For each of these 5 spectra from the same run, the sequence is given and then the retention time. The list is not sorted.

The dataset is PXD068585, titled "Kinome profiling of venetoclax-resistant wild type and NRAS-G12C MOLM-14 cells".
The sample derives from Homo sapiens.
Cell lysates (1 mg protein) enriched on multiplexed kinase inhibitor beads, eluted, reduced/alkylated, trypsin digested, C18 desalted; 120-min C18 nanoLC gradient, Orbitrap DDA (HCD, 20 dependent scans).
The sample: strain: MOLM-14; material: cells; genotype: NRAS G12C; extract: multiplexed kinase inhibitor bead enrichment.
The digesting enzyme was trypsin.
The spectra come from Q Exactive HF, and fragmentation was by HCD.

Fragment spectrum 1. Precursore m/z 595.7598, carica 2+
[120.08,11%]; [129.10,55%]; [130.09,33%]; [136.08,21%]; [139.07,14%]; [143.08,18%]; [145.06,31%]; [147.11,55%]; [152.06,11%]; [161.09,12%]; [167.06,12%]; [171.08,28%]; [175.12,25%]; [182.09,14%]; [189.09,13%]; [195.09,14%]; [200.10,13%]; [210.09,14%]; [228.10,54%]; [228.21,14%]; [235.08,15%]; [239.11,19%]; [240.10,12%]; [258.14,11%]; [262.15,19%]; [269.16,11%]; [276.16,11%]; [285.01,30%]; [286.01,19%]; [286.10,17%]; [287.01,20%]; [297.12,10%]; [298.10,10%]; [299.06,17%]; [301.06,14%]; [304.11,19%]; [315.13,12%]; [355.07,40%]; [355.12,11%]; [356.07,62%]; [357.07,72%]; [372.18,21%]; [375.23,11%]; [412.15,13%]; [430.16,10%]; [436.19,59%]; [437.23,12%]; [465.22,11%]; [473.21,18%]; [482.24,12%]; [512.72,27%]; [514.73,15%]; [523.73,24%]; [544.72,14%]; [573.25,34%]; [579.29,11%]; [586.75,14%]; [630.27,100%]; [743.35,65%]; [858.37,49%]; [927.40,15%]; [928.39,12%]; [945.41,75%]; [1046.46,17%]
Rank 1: GSTSDLGHC(cam)EK
Assignment confidence: very strong, 99%
Fragment ions:
y1-H2O	129.10
y1-NH3	130.09
b2	145.06
y1	147.11
int. ST-CO	161.09
int. ST-H2O	171.08
int. ST	189.09
int. GH	195.09
b3-H2O	228.10
y2-H2O	258.14
y2	276.16
int. TSD-H2O	286.10
int. HC(cam)	298.10
int. TSD	304.11
b4-H2O	315.13
int. GHC(cam)	355.12
y6 2+	372.18
b5-H2O	430.16
y3	436.19
y8 2+	473.21
y9-H2O 2+	514.73
y9 2+	523.73
y4	573.25
precursor-H2O 2+	586.75
y5	630.27
y6	743.35
y7	858.37
y8-H2O	927.40
y8-NH3	928.39
y8	945.41
y9	1046.46
Recorded at 10.4 min

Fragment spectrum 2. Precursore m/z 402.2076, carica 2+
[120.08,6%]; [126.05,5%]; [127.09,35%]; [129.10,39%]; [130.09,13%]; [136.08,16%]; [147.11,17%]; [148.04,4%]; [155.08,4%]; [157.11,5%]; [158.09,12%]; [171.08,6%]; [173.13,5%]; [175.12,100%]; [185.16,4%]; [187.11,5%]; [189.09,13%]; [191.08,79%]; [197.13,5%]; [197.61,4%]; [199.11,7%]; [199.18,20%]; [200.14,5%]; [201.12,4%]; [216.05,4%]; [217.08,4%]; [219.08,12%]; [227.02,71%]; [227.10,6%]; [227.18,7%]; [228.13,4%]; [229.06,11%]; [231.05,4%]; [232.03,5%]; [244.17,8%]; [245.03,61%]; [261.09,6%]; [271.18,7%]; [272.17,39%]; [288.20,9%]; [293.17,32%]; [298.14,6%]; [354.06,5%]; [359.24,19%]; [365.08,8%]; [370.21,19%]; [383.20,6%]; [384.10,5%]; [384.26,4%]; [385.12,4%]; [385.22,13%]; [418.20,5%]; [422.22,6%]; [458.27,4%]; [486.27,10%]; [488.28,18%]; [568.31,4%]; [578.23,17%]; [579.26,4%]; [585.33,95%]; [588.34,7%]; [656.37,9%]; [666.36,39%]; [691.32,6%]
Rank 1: M(ox)APEALR
Assignment confidence: very strong, 99%
Fragment ions:
b2-CH4SO	155.08
y1-H2O	157.11
y1-NH3	158.09
y1	175.12
a2	191.08
b2	219.08
y2-NH3	271.18
y2	288.20
y5 2+	293.17
int. APE	298.14
y3	359.24
precursor-CH4SO 2+	370.21
y4	488.28
y5-NH3	568.31
y5	585.33
y6	656.37
Recorded at 23.0 min

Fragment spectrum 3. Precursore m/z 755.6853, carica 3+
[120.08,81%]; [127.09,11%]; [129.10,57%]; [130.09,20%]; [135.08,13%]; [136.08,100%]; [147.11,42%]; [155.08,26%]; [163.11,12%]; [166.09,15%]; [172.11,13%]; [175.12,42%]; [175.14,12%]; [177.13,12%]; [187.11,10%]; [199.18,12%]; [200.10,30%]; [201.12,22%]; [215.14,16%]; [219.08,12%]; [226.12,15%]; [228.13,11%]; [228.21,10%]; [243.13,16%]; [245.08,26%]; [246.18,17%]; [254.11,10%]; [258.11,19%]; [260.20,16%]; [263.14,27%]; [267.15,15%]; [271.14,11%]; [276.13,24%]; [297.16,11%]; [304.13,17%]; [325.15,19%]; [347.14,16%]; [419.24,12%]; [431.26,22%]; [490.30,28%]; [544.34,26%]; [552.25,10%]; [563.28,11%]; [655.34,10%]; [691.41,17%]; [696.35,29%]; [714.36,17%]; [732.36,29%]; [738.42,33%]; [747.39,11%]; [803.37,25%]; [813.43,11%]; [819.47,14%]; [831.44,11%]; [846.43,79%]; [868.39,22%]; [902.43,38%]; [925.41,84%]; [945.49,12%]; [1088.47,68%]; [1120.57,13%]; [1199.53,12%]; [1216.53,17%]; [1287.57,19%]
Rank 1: QAAAYGLGVM(ox)AQYGGDNYRPF
Assignment confidence: very strong, 99%
Fragment ions:
imm F	120.08
imm Y	136.08
y1	166.09
a2	172.11
b2	200.10
int. M(ox)A	219.08
int. GLG	228.13
b3-NH3	254.11
y2	263.14
b3	271.14
int. GVM(ox)	304.13
b4-NH3	325.15
int. M(ox)AQ	347.14
y3	419.24
y5	696.35
b8-H2O	714.36
b8	732.36
b9-H2O	813.43
b9	831.44
y7	868.39
y8	925.41
y9	1088.47
y10-NH3	1199.53
y10	1216.53
y11	1287.57
Recorded at 111.7 min

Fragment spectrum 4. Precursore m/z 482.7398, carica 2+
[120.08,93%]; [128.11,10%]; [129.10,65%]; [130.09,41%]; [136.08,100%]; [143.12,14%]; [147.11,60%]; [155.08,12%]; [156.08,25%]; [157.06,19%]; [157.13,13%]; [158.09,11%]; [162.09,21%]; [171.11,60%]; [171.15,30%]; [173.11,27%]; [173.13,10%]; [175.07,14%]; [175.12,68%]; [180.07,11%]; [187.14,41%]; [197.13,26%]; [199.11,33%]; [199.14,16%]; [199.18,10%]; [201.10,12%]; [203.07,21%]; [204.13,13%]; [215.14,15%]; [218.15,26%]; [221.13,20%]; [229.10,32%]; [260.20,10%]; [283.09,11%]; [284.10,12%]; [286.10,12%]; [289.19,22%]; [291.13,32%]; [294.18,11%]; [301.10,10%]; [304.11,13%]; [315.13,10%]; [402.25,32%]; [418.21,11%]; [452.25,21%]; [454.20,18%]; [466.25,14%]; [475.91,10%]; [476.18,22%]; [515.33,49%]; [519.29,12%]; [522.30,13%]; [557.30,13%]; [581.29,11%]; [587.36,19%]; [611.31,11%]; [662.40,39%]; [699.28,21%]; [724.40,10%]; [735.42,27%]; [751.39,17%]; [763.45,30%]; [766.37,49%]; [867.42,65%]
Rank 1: PTGQEYAAK
Assignment confidence: very strong, 99%
Fragment ions:
y1-H2O	129.10
y1-NH3	130.09
imm Y	136.08
y1	147.11
a2	171.11
b2	199.11
y2	218.15
y3	289.19
int. GQE	315.13
y4	452.25
y5	581.29
y7	766.37
y8	867.42
Recorded at 76.8 min

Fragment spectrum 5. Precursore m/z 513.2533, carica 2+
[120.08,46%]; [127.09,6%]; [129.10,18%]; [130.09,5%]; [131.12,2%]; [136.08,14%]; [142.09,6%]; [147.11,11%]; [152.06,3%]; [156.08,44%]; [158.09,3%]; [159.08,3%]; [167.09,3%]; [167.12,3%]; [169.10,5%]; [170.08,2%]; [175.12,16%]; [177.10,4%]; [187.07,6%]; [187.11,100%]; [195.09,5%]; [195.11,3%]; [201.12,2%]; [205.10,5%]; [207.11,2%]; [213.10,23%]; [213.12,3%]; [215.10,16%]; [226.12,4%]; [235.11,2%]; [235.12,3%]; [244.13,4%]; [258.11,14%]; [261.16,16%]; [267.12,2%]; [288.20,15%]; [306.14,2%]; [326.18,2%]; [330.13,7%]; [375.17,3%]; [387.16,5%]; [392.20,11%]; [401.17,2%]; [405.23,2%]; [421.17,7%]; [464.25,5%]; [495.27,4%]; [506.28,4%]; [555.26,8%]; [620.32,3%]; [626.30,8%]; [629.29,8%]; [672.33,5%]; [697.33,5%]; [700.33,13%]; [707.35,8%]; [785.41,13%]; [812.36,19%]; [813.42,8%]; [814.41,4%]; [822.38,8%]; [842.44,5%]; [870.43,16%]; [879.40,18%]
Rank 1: RDDLEALGH
Assignment confidence: very strong, 99%
Fragment ions:
y1	156.08
y2-H2O	195.09
y2	213.10
b5-H2O 2+	306.14
y3	326.18
b3	387.16
b5	629.29
a6	672.33
b6	700.33
a8	842.44
b8	870.43
Recorded at 44.1 min